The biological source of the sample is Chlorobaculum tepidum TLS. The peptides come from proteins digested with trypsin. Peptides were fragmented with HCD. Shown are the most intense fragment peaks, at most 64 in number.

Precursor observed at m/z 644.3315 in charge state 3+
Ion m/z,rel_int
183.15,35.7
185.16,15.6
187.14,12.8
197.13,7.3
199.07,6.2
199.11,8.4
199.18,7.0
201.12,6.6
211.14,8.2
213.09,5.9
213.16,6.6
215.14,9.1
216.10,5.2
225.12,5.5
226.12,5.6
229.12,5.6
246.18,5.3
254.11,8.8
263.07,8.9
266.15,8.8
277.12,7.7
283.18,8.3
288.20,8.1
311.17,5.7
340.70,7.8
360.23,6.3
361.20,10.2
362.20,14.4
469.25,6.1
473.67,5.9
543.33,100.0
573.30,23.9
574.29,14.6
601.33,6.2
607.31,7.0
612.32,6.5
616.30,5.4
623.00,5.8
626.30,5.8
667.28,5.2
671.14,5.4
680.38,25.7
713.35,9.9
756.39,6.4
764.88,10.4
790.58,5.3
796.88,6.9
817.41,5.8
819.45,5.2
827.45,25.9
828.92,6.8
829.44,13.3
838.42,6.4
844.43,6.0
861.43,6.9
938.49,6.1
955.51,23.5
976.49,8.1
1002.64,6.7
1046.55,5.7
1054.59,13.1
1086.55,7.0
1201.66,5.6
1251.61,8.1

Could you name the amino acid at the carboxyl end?
That is arginine (R).

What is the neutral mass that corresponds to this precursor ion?
It is 1929.973 Da, since (m/z − 1.00728) × 3 gives that value.

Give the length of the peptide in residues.
16 amino acid residues.

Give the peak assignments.
a(2) = 183.15 | int(PT) = 199.11 | b(2) = 211.14 | int(DM(ox)) = 263.07 | int(EF) = 277.12 | y(2) = 288.20 | y(6)(2+) = 340.70 | y(8)-H2O(2+) = 469.25 | y(5) = 543.33 | y(14)(3+) = 574.29 | y(10)(2+) = 601.33 | precursor-CH4SO(3+) = 623.00 | y(6) = 680.38 | y(13)-CH4SO(2+) = 764.88 | y(13)(2+) = 796.88 | y(7) = 827.45 | y(8)-NH3 = 938.49 | y(8) = 955.51 | b(8) = 976.49 | y(9) = 1054.59 | y(10) = 1201.66 | b(10) = 1251.61

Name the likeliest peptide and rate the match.
PLKDM(ox)EFVQFHPTGLR - 0.99